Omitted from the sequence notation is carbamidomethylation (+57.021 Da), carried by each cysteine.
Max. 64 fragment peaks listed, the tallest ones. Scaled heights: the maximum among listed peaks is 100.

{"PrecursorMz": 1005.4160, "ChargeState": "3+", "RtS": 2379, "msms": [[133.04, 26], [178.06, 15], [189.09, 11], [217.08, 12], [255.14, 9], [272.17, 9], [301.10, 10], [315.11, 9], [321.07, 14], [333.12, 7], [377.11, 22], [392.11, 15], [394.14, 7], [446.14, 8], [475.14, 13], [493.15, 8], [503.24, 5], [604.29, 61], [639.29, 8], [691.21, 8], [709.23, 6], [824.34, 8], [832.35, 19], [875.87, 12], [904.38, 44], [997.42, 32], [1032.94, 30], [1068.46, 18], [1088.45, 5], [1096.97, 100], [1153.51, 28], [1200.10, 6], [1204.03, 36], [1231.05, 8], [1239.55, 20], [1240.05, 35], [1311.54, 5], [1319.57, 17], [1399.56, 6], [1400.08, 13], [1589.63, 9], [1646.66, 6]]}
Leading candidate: SECCATLGAAWGSPCERCELDTACPR
How sure: 99%
Elemental formula: C119H188N38O44S5 | Mass error: +0.5 ppm | Matched intensity: 86% | Observed mass: 3013.226 Da | Residues whose order the peaks leave open: S1-E2, P14-E16, R17-D21, A23-C24, P25-R26
Annotated peaks:
  133.04 imm. C(cam)
  189.09 a2
  217.08 b2
  255.14 y2-NH3
  272.17 y2
  315.11 int(CAT-H2O)
  321.07 int(CC)
  333.12 int(CAT)
  377.11 b3
  392.11 int(CCA)
  493.15 int(CCAT)
  503.24 y4
  604.29 y5
  639.29 y10^2+
  691.21 b6-H2O
  709.23 b6
  832.35 y13^2+
  875.87 y14^2+
  904.38 y15^2+
  997.42 y16^2+
  1032.94 y17^2+
  1068.46 y18^2+
  1088.45 y19-NH3^2+
  1096.97 y19^2+
  1153.51 y20^2+
  1204.03 y21^2+
  1239.55 y22^2+
  1240.05 y22^2+ isotope
  1319.57 y23^2+
  1646.66 y13-NH3

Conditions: Material from Homo sapiens was analysed. Conditions of this sample: clinical group: histologically normal; time: fetal; material: testis; extract: basic reversed-phase peptide fractionation; method: basic reversed-phase fractionation, LTQ Orbitrap Elite; fraction: 22. Digestion of the proteins employed trypsin. How were the ions fragmented? By HCD.